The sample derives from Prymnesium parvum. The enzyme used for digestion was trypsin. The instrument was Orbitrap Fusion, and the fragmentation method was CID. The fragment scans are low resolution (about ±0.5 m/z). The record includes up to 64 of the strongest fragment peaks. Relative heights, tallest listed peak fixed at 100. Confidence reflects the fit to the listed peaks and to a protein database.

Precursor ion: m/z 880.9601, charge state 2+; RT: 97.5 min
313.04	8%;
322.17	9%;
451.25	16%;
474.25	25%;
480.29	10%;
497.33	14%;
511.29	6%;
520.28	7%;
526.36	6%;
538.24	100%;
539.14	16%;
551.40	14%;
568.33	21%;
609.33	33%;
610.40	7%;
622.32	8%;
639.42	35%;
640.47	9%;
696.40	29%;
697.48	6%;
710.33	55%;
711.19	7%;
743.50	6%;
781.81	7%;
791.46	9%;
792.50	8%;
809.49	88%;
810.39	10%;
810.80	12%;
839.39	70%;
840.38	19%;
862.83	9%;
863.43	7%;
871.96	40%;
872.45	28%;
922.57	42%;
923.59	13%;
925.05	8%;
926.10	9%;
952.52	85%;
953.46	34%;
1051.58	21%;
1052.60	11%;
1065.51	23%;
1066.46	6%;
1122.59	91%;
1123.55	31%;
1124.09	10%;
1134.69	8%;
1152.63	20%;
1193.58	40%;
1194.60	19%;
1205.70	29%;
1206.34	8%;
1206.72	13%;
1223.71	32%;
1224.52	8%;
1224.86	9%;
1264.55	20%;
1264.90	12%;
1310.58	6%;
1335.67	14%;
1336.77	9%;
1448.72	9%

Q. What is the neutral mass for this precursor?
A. Evaluating 2 × (m/z − 1.00728) gives 1759.906 Da.

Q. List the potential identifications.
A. AQILAAAGIIETASEM[+15.9949]R, 99%

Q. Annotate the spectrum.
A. 538.24 y(4); 1122.59 y(10); 809.49 b(9); 952.52 y(8); 839.39 y(7); 710.33 y(6); 922.57 b(10); 871.96 p-H2O++; 1193.58 y(11); 639.42 b(7); 953.46 y(8) iso1; 609.33 y(5); 1223.71 b(13); 1123.55 y(10) iso1; 696.40 b(8); 1205.70 b(13)-H2O; 1065.51 y(9); 568.33 b(6); 1051.58 b(11); 1152.63 b(12); 1264.55 y(12); 840.38 y(7) iso1; 1194.60 y(11) iso1; 451.25 y(3); 539.14 y(4) iso1; 497.33 b(5); 1335.67 y(13); 551.40 b(6)-NH3; 923.59 b(10) iso1; 1052.60 b(11) iso1; 810.39 b(9) iso1; 480.29 b(5)-NH3; 791.46 b(9)-H2O; 322.17 y(2); 1336.77 y(13) iso1; 640.47 b(7) iso1; 1448.72 y(14); 622.32 b(7)-NH3; 1224.52 b(13) iso1; 313.04 b(3); 1134.69 b(12)-H2O; 610.40 y(5) iso1; 711.19 y(6) iso1; 520.28 y(4)-H2O; 697.48 b(8) iso1; 1066.46 y(9) iso1; 1310.58 b(14)

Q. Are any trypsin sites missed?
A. Count: 0.

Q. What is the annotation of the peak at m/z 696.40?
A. The peak at m/z 696.40 is b(8): the first 8 residues (AQILAAAG), charge 1+.

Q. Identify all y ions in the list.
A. y2, y3, y4, y5, y6, y7, y8, y9, y10, y11, y12, y13 and y14.